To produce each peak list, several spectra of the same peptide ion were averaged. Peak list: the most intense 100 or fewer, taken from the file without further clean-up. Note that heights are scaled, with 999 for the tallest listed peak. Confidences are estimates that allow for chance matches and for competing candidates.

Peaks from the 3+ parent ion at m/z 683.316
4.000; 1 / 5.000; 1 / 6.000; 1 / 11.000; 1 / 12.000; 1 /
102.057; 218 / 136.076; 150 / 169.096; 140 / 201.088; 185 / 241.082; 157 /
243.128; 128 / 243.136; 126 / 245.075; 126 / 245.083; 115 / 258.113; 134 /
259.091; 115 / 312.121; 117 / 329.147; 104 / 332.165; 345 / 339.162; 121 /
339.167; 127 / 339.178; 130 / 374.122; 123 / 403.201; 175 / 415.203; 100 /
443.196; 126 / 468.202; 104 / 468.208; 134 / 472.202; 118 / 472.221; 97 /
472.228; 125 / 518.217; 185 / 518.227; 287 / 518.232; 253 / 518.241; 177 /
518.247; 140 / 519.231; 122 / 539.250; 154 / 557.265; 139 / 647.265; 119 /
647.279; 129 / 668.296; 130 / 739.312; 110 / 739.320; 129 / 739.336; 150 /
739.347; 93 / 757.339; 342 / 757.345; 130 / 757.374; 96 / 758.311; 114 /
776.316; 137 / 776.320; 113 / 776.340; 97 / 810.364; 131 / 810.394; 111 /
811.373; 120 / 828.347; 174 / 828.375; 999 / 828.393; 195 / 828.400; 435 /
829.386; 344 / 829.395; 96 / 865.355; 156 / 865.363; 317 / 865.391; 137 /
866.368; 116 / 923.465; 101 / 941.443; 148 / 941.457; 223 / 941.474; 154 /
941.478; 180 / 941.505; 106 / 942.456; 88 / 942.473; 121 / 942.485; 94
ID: EVQEAEAAILEPAYADEEA, probability 0.90
Molecular formula: C88H134N20O36
Theoretical neutral mass: 2046.9270 Da
Share of listed intensity explained: 43%
Backbone bonds with an ion: 5 of 18
Stretches of unproven order: E1-A5, E6-A7, L10-E11, P12-A19
Explained peaks:
| m/z | ion |
|---|---|
| 102.057 | a1 |
| 136.076 | imm Y |
| 201.088 | y2-18 |
| 329.147 | int. QEA |
| 332.165 | int. PAY |
| 339.167 | b3-18 |
| 374.122 | int. DEE |
| 403.201 | int. PAYA |
| 468.208 | b4-18 |
| 518.227 | int. PAYAD |
| 539.250 | b5-18 |
| 557.265 | b5 |
| 647.265 | int. PAYADE |
| 668.296 | b6-18 |
| 739.320 | b7-18 |
| 757.339 | b7 |
| 810.364 | b8-18 |
| 811.373 | b8-18 13C |
| 828.375 | b8 |
| 829.386 | b8 13C |
| 865.355 | y8 |
| 866.368 | y8 13C |
| 941.457 | b9 |

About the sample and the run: The sample originates from Zea mays. Fragmentation was done with CID.